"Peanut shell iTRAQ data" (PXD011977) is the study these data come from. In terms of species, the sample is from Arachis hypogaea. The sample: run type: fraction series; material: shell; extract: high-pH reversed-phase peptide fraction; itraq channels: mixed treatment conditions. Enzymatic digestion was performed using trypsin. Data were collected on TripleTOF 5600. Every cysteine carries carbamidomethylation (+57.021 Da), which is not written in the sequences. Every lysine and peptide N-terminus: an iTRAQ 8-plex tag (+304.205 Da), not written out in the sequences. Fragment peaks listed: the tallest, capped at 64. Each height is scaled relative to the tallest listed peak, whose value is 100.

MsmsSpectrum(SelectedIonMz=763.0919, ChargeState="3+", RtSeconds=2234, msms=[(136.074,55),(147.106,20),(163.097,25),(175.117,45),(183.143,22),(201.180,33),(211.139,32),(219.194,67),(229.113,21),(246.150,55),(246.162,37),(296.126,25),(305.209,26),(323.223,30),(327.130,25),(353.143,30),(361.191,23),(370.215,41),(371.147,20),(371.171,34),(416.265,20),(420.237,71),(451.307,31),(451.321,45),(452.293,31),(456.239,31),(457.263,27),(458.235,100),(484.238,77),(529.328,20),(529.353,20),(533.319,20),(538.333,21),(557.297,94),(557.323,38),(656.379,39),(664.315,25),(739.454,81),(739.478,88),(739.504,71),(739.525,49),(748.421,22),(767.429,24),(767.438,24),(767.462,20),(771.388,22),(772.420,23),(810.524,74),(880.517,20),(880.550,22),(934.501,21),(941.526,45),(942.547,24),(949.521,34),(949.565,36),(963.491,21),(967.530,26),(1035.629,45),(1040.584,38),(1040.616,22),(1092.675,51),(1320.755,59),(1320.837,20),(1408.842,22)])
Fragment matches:
* 175.117 = y1 +R
* 416.265 = y4 +AGL
* 529.353 = y5 +L
* 739.478 = y7 +PL
* 810.524 = y8 +A
* 1035.629 = y10 +PQ
* 1320.755 = y13 +PMG
* 420.237 = b1 +D
* 557.297 = b2 +H
* 767.438 = b4 +PI
* 880.517 = b5 +I
* 305.209 = intact tag
Interpretation: DHPIISPMGPQAPLLAGLR (99%)
Chemical formula: C96[13C]7H171N28[15N]O27S; Calculated monoisotopic mass: 2286.2825 Da; Mass error: -12.5 ppm; Bonds covered: 11 of 18; Neutral mass: 2286.254 Da; Order not shown by the fragments: P3-I4, P7-G9, P10-Q11, P13-L14, A16-L18